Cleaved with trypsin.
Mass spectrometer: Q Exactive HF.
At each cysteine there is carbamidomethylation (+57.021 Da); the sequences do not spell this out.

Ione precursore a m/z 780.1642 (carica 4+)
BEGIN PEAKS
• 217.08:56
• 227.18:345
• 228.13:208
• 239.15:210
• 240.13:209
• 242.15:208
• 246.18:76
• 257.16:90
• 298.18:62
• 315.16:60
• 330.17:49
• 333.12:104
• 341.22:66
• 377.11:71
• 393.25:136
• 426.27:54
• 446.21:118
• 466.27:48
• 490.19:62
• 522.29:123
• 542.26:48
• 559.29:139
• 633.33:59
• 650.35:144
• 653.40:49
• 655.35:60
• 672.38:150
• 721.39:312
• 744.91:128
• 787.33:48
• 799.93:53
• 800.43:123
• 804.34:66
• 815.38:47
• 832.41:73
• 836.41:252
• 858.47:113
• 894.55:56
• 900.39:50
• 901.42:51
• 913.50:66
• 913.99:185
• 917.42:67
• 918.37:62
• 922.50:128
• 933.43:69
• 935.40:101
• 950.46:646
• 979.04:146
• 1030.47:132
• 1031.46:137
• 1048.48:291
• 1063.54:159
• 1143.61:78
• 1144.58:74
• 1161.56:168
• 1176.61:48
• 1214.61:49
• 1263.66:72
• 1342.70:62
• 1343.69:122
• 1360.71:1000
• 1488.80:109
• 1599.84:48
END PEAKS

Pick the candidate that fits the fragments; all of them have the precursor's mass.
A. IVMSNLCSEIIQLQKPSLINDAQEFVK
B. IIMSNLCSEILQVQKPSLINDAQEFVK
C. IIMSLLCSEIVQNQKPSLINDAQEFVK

IIMSNLCSEILQVQKPSLINDAQEFVK, option B.

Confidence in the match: secure, 99%
Fragment matches: 246.18: y2 | 393.25: y3 | 522.29: y4 | 650.35: y5 | 721.39: y6 | 836.41: y7 | 950.46: y8 | 1063.54: y9 | 1263.66: y11 | 1360.71: y12 | 1488.80: y13 | 744.91: y13++ | 858.47: y15++ | 922.50: y16++ | 979.04: y17++ | 1143.61: y20++ | 227.18: b2 | 559.29: b5 | 672.38: b6 | 832.41: b7 | 1048.48: b9 | 1161.56: b10 | 633.33: y5-NH3 | 933.43: y8-NH3 | 1342.70: y12-H2O | 1343.69: y12-NH3 | 1599.84: y14-NH3 | 799.93: y14-H2O++ | 800.43: y14-NH3++ | 913.50: y16-H2O++ | 913.99: y16-NH3++ | 542.26: b5-NH3 | 655.35: b6-NH3 | 815.38: b7-NH3 | 901.42: b8-H2O | 1030.47: b9-H2O | 1031.46: b9-NH3 | 217.08: internal-SE | 228.13: internal-NL | 242.15: internal-LQ | 257.16: internal-QK | 298.18: internal-PSL | 315.16: internal-SNL | 330.17: internal-SEI | 333.12: internal-MSN | 341.22: internal-LQV | 377.11: internal-CSE | 426.27: internal-KPSL | 446.21: internal-IMSN | 490.19: internal-LCSE